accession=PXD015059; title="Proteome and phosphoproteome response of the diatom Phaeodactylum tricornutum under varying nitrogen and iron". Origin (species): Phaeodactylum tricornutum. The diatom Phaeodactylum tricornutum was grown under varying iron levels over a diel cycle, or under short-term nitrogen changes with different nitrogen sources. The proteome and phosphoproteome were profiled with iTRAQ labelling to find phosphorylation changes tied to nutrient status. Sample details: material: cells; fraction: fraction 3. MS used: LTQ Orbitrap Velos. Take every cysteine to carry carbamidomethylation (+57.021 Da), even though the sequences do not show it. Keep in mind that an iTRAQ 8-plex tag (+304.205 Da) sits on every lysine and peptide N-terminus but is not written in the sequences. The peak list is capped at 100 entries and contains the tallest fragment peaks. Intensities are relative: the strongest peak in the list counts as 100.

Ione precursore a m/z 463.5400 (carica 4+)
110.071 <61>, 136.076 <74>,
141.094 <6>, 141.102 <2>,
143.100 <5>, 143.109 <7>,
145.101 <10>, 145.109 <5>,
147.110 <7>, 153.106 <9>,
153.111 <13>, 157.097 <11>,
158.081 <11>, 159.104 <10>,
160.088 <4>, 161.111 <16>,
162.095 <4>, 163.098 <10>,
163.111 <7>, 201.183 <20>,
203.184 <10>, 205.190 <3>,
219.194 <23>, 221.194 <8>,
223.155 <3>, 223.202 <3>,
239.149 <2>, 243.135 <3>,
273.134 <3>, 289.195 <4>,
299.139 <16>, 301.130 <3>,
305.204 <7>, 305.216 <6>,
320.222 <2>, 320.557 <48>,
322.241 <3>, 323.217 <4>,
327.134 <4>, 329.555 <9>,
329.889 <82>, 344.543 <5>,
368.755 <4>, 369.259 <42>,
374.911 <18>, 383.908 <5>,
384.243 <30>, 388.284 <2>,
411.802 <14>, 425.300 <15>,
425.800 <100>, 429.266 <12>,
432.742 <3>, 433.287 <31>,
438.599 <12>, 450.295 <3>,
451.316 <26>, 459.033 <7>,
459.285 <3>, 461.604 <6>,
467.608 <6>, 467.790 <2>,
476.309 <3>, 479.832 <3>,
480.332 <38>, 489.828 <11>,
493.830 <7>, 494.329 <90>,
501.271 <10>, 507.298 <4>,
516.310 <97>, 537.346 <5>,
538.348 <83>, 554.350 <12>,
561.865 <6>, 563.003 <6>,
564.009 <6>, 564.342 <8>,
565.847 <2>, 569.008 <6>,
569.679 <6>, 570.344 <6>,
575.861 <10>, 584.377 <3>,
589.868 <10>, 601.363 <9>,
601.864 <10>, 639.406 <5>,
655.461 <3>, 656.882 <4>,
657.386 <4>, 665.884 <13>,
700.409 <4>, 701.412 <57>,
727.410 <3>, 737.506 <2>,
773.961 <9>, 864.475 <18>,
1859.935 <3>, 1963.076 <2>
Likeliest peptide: KIHYYSK [95%]
Formula: C66[13C]21H139N20[15N]3O20
Calculated mass: 1850.1182 Da
Precursor error: +6.8 ppm
Backbone bonds with an ion: 6 of 6
Precursor neutral mass: 1850.131 Da
Stretches of unproven order: none
Marked peaks:
451.316: y1
538.348: y2
701.412: y3
864.475: y4
432.742: y4^2
501.271: y5^2
737.506: b1
369.259: b1^2
425.800: b2^2
494.329: b3^2
329.889: b3^3
575.861: b4^2
384.243: b4^3
657.386: b5^2
438.599: b5^3
467.608: b6^3
459.033: prec-H2O^4
273.134: int(HY-CO)
299.139: int(YY-CO)
301.130: int(HY)
327.134: int(YY)
110.071: H immonium
136.076: Y immonium
305.216: tag ion
459.285: prec-H2O^4 M+1